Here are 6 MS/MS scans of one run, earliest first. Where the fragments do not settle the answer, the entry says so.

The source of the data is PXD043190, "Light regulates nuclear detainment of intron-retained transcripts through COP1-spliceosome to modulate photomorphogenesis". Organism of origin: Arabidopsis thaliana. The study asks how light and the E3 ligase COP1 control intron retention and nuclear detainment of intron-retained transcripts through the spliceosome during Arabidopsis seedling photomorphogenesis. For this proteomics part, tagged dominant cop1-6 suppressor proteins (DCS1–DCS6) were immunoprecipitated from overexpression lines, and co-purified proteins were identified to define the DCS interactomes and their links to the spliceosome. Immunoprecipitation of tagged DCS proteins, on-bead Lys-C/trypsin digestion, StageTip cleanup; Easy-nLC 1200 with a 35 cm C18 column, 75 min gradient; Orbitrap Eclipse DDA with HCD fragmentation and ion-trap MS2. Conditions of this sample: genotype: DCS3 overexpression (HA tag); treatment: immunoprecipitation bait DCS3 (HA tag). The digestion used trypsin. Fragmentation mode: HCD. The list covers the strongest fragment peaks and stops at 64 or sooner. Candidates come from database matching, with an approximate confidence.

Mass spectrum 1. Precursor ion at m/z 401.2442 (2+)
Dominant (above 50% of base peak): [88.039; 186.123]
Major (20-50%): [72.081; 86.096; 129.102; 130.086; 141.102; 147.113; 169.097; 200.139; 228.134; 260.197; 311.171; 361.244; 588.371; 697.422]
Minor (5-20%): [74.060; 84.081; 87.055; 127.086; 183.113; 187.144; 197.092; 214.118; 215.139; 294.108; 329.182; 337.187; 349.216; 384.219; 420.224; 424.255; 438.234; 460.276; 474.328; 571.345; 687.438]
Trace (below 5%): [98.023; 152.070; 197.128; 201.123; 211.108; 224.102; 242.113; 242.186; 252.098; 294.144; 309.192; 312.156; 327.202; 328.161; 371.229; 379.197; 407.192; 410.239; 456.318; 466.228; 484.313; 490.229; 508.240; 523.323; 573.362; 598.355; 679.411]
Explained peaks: 72.081 is V immonium; 74.060 is T immonium; 84.081 is K-17 immonium; 86.096 is L/I immonium; 87.055 is a_1; 129.102 is y_1-18; 130.086 is y_1-17; 147.113 is y_1; 186.123 is a_2; 187.144 is IT-28 internal; 197.092 is b_2-17; 197.128 is IT-18 internal; 200.139 is NI-28 internal; 214.118 is b_2; 215.139 is IT internal; 228.134 is NI internal; 242.186 is y_2-18; 260.197 is y_2; 311.171 is NIT-18 internal; 327.202 is VNI internal; 328.161 is b_3; 329.182 is NIT internal; 361.244 is y_3; 456.318 is y_4-18; 474.328 is y_4; 571.345 is y_5-17; 588.371 is y_5; 687.438 is y_6
Peptide: NVNITLK [0.95]
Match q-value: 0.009
Neutral mass: 800.474 Da

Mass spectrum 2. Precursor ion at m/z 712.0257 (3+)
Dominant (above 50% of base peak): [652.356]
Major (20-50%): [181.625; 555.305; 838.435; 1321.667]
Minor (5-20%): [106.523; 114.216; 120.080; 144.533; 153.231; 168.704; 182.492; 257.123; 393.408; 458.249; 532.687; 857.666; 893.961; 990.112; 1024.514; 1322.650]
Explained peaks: 257.123 is QQ internal; 458.249 is y_3; 555.305 is y_4; 652.356 is y_5; 838.435 is y_15^2; 893.961 is y_16-17^2; 1321.667 is y_12
Peptide: TTQQPEKPGSVNSQPPPWR [0.90]
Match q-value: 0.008
Neutral mass: 2133.055 Da

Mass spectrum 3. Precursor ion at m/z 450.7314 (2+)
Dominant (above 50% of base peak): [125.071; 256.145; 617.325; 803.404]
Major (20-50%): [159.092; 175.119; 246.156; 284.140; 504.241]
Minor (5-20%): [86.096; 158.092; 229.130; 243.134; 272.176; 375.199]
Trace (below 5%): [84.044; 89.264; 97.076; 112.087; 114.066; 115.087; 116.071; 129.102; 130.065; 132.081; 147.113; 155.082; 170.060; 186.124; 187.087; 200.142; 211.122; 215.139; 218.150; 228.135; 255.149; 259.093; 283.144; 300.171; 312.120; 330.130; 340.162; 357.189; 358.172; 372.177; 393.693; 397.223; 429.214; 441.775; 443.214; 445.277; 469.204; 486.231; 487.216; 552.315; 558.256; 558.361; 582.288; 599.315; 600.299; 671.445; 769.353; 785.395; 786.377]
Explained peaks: -
Peptide: no peptide assigned
Neutral mass: 899.448 Da

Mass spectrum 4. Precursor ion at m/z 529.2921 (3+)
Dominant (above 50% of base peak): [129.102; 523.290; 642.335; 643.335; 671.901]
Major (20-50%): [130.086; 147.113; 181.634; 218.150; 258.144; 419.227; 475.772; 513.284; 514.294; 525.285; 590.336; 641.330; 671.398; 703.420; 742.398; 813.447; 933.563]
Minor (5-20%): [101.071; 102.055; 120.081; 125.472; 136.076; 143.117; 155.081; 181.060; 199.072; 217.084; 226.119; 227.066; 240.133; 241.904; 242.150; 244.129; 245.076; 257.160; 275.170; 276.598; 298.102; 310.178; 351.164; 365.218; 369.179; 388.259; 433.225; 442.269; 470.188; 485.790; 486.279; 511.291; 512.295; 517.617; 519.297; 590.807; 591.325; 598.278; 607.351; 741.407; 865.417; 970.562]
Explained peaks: 101.071 is Q immonium; 102.055 is a_1; 129.102 is y_1-18; 130.086 is y_1-17; 147.113 is y_1; 217.084 is a_2; 227.066 is b_2-18; 245.076 is b_2; 257.160 is y_2-18; 258.144 is y_2-17; 275.170 is y_2; 388.259 is y_3; 433.225 is b_8-18^2; 470.188 is b_4-18; 485.790 is y_9^2; 486.279 is y_13^3; 519.297 is y_4; 523.290 is prec-18^3; 525.285 is b_10-18^2; 590.336 is y_5; 590.807 is b_11-18^2; 598.278 is b_5-18; 607.351 is y_11^2; 671.398 is y_12^2; 671.901 is y_12^2 13C; 703.420 is y_6; 970.562 is y_9
Peptide: EDKDKPGLLAMLQK [0.99]
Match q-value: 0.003
Neutral mass: 1584.854 Da

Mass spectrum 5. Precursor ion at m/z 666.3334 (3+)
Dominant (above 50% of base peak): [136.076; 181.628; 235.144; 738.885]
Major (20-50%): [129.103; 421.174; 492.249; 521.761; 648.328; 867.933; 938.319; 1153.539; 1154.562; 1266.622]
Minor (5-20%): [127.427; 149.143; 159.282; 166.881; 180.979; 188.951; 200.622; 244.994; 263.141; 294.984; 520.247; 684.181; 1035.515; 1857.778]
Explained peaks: -
Peptide: unassigned
Neutral mass: 1995.978 Da

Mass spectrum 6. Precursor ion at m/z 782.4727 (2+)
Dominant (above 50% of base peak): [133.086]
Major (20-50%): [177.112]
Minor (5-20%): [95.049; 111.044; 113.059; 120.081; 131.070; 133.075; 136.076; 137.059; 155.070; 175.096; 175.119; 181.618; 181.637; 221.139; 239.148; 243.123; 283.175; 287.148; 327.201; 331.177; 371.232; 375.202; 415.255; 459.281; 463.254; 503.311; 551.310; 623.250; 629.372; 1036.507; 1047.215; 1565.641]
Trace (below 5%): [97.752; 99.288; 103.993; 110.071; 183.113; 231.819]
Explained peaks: -
Peptide: no reliable match
Neutral mass: 1562.931 Da